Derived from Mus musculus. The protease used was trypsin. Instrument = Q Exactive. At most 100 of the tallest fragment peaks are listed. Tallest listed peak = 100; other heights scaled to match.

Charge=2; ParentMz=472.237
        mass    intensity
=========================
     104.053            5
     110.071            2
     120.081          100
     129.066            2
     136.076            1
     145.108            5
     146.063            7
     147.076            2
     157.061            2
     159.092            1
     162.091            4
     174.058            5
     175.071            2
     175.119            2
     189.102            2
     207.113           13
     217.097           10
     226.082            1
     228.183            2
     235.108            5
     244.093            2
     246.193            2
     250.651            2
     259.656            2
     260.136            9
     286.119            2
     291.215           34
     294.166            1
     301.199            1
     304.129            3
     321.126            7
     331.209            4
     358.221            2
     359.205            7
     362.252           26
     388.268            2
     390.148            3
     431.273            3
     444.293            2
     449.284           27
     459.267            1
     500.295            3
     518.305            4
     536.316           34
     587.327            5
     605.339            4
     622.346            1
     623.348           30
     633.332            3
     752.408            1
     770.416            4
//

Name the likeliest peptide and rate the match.
[Acetyl]-MFSSSAK[iTRAQ4plex] (99%)

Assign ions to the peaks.
- F immonium, 120.08
- y1, 291.22
- y4, 536.32
- y5, 623.35
- y3, 449.28
- y2, 362.25
- internal-FS-CO, 207.11
- internal-FS-H2O, 217.10
- a1, 146.06
- b2, 321.13
- M immonium, 104.05
- b1, 174.06
- whole tag, 145.11
- internal-FS, 235.11
- y6, 770.42
- y4-H2O, 518.31
- y5-H2O, 605.34
- y3-H2O, 431.27
- b3-H2O, 390.15
- y4-H2O^2+, 259.66
- internal-SS-H2O, 157.06
- internal-SS-CO, 147.08
- internal-SS, 175.07
- y6-H2O, 752.41